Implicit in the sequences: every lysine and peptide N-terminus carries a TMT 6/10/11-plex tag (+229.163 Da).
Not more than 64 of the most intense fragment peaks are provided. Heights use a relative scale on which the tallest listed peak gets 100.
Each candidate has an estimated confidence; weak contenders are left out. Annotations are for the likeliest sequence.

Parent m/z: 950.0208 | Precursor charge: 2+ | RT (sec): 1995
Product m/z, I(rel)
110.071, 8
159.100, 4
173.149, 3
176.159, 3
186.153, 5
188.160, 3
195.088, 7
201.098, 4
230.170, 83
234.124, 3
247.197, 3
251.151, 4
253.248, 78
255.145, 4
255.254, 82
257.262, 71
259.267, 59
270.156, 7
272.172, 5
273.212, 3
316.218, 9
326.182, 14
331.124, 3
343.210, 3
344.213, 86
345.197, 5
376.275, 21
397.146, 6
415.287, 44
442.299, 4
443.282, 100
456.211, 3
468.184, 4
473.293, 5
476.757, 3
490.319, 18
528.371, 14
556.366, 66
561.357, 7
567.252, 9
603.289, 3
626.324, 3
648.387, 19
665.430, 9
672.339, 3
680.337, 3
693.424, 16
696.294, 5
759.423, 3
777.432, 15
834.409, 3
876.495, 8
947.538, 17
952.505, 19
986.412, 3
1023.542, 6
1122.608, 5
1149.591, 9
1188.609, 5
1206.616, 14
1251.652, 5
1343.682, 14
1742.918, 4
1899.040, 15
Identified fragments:
m/z 443.28: b2
m/z 344.21: b1
m/z 230.17: tag ion
m/z 556.37: b3
m/z 415.29: a2
m/z 376.28: y1
m/z 648.39: y4
m/z 952.51: b7
m/z 490.32: y2
m/z 947.54: y7
m/z 693.42: b4
m/z 777.43: y5
m/z 1899.04: precursor
m/z 1206.62: y10
m/z 1343.68: y11
m/z 528.37: a3
m/z 665.43: a4
m/z 316.22: a1
m/z 1149.59: y9
m/z 110.07: immonium H
m/z 876.50: y6
m/z 561.36: y3
m/z 195.09: int HG
m/z 397.15: int HGSD
m/z 1023.54: b8
m/z 473.29: y2-NH3
m/z 1122.61: b9
m/z 1188.61: y10-H2O
m/z 1251.65: b10
m/z 251.15: int IH
m/z 331.12: int GSDA
m/z 672.34: y11++
m/z 476.76: b7++
m/z 626.32: b10++
m/z 759.42: y5-H2O
Ranking:
1) NVIHGSDAVESANK [99%]
PTMs: only the fixed ones
Chemical formula: C75[13C]8H137N21[15N]2O27
Monoisotopic mass: 1898.0263 Da
Precursor error: +0.4 ppm
Bond coverage: 12 of 13
Observed mass: 1898.027 Da

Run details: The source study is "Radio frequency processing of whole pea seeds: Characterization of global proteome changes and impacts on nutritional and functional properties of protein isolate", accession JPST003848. The sample was prepared from Lathyrus oleraceus subsp. oleraceus. Conditions of this sample: material: seed protein isolate. The peptides result from digestion with trypsin. Instrument for these spectra: Q Exactive.